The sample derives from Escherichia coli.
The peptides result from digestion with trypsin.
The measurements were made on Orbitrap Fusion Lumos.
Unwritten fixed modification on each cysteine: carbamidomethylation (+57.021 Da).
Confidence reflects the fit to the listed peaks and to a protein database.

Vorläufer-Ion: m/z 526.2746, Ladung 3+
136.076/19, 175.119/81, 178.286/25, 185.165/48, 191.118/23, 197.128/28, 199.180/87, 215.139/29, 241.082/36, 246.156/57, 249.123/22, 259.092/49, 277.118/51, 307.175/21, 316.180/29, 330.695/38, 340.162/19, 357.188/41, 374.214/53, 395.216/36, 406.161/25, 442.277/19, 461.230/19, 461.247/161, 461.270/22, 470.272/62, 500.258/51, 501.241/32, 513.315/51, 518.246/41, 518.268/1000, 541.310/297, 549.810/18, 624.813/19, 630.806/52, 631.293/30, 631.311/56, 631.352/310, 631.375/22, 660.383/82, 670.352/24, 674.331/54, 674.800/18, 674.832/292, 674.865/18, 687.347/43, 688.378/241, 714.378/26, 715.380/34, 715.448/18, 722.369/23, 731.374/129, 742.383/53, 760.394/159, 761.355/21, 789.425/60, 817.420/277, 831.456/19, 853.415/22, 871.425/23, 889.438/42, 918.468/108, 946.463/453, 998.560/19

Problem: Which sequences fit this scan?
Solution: AREIAFEELGSQAR
Certainty: 0.99

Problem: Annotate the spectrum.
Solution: [(175.119, "y1"), (241.082, "internal EE-18"), (246.156, "y2"), (249.123, "internal FE-28"), (259.092, "internal EE"), (277.118, "internal FE"), (307.175, "y6-18^2"), (316.180, "y6^2"), (340.162, "b3-17"), (357.188, "b3"), (374.214, "y3"), (406.161, "internal FEE"), (442.277, "a4"), (461.247, "y4"), (470.272, "b4"), (500.258, "y5-18"), (501.241, "y5-17"), (513.315, "a5"), (518.268, "y5"), (541.310, "b5"), (631.352, "y6"), (660.383, "a6"), (688.378, "b6"), (742.383, "y7-18"), (760.394, "y7"), (789.425, "a7"), (817.420, "b7"), (871.425, "y8-18"), (889.438, "y8"), (918.468, "a8"), (946.463, "b8")]

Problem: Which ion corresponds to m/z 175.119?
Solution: m/z 175.119 corresponds to y1, i.e. the last residue (R), charge 1+.